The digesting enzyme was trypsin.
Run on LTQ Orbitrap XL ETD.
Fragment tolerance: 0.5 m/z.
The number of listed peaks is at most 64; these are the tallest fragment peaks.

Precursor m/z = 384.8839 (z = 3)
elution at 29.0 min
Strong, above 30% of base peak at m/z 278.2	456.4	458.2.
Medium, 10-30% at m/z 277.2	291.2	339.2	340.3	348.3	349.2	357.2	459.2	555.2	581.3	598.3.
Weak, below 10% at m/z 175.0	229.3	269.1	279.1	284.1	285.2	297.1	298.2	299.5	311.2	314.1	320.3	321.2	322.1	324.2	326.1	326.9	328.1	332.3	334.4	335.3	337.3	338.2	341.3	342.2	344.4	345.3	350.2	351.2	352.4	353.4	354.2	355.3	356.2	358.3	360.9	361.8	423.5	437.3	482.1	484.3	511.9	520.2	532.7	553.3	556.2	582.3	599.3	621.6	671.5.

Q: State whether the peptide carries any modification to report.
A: No, none.

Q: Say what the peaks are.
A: 175.0 = y1 +R | 458.2 = y4 +PEG | 555.2 = y5 +P | 278.2 = y5++ | 456.4 = y8++ +ELN | 484.3 = b4 | 598.3 = b5 +N | 348.3 = b6++ +P | 339.2 = b6-H2O++ | 459.2 = y4 13C | 556.2 = y5 13C | 599.3 = b5 13C

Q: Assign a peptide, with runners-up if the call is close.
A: LKELNPPEGR (0.99)

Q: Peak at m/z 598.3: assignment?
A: The signal at m/z 598.3 is annotated b5: the first 5 residues (LKELN), charge 1+.